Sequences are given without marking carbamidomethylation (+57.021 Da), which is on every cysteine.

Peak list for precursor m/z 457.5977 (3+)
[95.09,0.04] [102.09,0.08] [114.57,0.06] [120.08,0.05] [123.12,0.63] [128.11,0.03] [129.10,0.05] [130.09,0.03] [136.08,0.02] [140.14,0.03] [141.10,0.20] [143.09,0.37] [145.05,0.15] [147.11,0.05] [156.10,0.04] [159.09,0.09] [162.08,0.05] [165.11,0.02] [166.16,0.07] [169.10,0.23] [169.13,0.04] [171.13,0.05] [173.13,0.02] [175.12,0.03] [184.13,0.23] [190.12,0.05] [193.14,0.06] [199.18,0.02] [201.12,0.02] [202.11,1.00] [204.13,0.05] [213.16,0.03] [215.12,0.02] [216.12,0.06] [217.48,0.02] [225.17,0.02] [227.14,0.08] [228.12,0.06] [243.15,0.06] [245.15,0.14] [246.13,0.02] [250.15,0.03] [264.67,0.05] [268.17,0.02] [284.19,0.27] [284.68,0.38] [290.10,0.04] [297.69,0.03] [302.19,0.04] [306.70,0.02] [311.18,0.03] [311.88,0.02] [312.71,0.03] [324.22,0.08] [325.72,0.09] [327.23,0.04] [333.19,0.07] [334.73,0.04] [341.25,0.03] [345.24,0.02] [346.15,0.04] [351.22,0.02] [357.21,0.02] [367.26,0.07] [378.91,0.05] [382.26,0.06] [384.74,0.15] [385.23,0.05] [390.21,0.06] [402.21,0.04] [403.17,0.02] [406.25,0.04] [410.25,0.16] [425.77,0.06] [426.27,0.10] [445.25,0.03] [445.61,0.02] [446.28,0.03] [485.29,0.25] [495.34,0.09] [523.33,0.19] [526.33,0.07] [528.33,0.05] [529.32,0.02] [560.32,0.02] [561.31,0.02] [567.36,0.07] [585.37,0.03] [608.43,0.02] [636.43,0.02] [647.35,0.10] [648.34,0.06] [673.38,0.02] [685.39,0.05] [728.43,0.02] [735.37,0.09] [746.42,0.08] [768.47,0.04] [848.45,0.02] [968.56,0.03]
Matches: {"RPGVLLSSDLWK": "highly likely"}
Modified residues: none; Molecular formula: C63H103N17O17; Monoisotopic mass: 1369.7718 Da; Error: -0.4 ppm; Matched intensity: 13%; Species: Mus musculus; Observed mass: 1369.771 Da
What each peak is:
  129.10 y1-H2O
  130.09 y1-NH3
  147.11 y1
  159.09 imm. W
  311.18 b3
  333.19 y2
  382.26 a4
  410.25 b4
  446.28 y3
  495.34 a5
  523.33 b5
  561.31 y4
  608.43 a6
  636.43 b6
  648.34 y5
  735.37 y6
  848.45 y7

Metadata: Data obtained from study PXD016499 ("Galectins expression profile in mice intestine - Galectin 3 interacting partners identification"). Sample source (organism): Mus musculus. The sample: strain: C57BL/6; material: jejunum enterocytes. The protease used was trypsin. Fragmentation type: HCD.